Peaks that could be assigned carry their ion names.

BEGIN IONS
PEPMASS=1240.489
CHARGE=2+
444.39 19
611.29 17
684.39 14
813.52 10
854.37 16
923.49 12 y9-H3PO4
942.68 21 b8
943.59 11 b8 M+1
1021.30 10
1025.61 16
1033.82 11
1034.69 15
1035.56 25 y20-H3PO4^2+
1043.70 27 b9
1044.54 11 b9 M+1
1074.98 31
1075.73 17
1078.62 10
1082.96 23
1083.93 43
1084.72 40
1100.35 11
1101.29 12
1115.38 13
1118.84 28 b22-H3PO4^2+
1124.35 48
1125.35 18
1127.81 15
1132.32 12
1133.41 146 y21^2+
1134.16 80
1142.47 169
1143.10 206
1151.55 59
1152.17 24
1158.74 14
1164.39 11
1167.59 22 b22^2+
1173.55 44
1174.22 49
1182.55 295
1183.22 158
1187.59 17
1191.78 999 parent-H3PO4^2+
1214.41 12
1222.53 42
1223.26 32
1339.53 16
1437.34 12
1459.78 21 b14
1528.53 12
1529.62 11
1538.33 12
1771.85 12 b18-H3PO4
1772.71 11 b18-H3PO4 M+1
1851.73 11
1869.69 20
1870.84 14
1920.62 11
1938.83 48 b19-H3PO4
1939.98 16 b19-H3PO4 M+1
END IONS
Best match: SKPIEEEETGSGSQS[+79.9663]GGES[+79.9663]PEAK 95%
Modified residues: phosphorylation on S15 and phosphorylation on S19
Formula: C93H152N26O49P2
Measured neutral mass: 2478.963 Da
Stretches of unproven order: S1-K2, P3-E8, G10-Q14, S15-A22

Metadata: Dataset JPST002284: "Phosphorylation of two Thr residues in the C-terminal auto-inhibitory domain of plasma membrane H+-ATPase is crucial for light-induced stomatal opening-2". The sample originates from Arabidopsis thaliana. Sample conditions: material: guard cell protoplasts; extract: phosphopeptide enrichment (HAMMOC titania). The digesting enzyme was trypsin. The instrument in this experiment was LTQ Orbitrap. Expect fragment mass errors of up to 0.5 m/z.